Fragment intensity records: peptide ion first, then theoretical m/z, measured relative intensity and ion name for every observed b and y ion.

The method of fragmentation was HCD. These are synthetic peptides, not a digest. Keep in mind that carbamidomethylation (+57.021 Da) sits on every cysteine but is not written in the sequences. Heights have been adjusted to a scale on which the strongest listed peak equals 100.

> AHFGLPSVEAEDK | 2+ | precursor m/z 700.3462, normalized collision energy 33
147.113,6 = y1
209.103,100 = b2
262.140,14 = y2
356.172,29 = b3
391.182,4 = y3
405.219,1 = b8++
413.193,20 = b4
437.711,1 = y8++
462.219,16 = y4
469.740,1 = b9++
505.259,1 = b10++
526.277,19 = b5
591.262,12 = y5
623.330,1 = b6
664.828,8 = y12++
690.330,5 = y6
710.362,1 = b7
777.362,4 = y7
809.430,2 = b8
874.415,68 = y8
938.473,4 = b9
987.499,6 = y9
1009.510,2 = b10
1044.521,31 = y10
1138.553,2 = b11
1191.589,47 = y11
1253.580,1 = b12

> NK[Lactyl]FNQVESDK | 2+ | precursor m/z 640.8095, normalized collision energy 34
147.113,26 = y1
262.140,10 = y2
315.166,82 = b2
349.172,34 = y3
462.235,16 = b3
478.214,29 = y4
576.278,2 = b4
577.283,21 = y5
583.788,5 = y9++
704.336,5 = b5
705.341,13 = y6
819.384,48 = y7
932.447,2 = b7
966.453,100 = y8
1019.479,7 = b8

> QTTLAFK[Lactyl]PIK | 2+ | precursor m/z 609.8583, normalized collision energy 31
147.113,52 = y1
230.114,40 = b2
260.197,15 = y2
331.161,15 = b3
357.250,100 = y3
444.245,8 = b4
495.305,3 = y8++
515.282,1 = b5
557.366,20 = y4
704.434,48 = y5
775.471,73 = y6
862.467,25 = b7
888.555,26 = y7
959.520,3 = b8
989.603,47 = y8
1090.651,6 = y9

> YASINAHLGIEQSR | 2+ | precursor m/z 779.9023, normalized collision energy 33
175.119,46 = y1
235.108,28 = b2
262.151,9 = y2
322.140,23 = b3
390.210,16 = y3
470.254,24 = y8++
505.773,10 = y9++
519.252,25 = y4
562.794,13 = y10++
619.336,10 = y11++
632.336,11 = y5
662.852,30 = y12++
689.358,100 = y6
698.371,7 = y13++
757.363,11 = b7
802.442,69 = y7
870.447,12 = b8
939.501,75 = y8
1010.538,45 = y9
1124.581,74 = y10
1237.665,15 = y11
1324.697,13 = y12

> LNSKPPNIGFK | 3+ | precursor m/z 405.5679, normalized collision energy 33
147.113,11 = y1
228.134,6 = b2
294.181,6 = y2
315.166,1 = b3
338.195,3 = y6++
351.203,13 = y3
386.721,21 = y7++
450.769,3 = y8++
464.287,6 = y4
551.306,1 = y10++
578.330,7 = y5
675.382,36 = y6
751.410,1 = b7
772.435,100 = y7
900.530,3 = y8

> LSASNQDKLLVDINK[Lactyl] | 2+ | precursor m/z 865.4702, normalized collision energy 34
201.123,2 = b2
219.134,1 = y1
272.160,1 = b3
359.193,2 = b4
535.796,4 = b10++
561.288,4 = y4
660.356,2 = y5
1070.584,100 = b10
1169.652,30 = b11
1529.817,4 = y13

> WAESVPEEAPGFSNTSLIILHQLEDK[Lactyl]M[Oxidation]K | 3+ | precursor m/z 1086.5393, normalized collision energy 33
147.113,17 = y1
258.124,81 = b2
294.148,23 = y2
387.166,57 = b3
426.213,24 = y6++
474.198,46 = b4
494.264,31 = y3
573.267,30 = b5
609.291,21 = y4
738.334,9 = y5
851.418,18 = y6
979.477,14 = y7
1081.562,8 = y18++
1116.535,57 = y8
1130.088,100 = y19++
1165.607,47 = y20++
1229.620,42 = y9
1294.649,8 = y22++
1342.703,25 = y10
1343.176,74 = y23++
1455.788,25 = y11
1655.904,8 = y13
1958.026,9 = y16

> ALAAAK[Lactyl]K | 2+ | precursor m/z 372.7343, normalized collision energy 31
147.113,28 = y1
185.128,49 = b2
245.155,1 = y4++
256.166,7 = b3
280.674,3 = y5++
327.203,5 = b4
347.229,10 = y2
398.240,1 = b5
418.266,16 = y3
489.303,31 = y4
560.340,100 = y5
598.356,5 = b6
673.424,3 = y6

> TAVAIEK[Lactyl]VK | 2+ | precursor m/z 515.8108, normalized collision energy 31
147.113,16 = y1
173.092,100 = b2
246.181,5 = y2
272.160,22 = b3
343.198,8 = b4
344.716,3 = y5++
380.234,1 = y6++
429.768,1 = y7++
446.297,11 = y3
575.340,25 = y4
585.324,1 = b6
688.424,39 = y5
759.461,75 = y6
785.440,1 = b7
858.529,46 = y7
884.509,1 = b8
929.567,5 = y8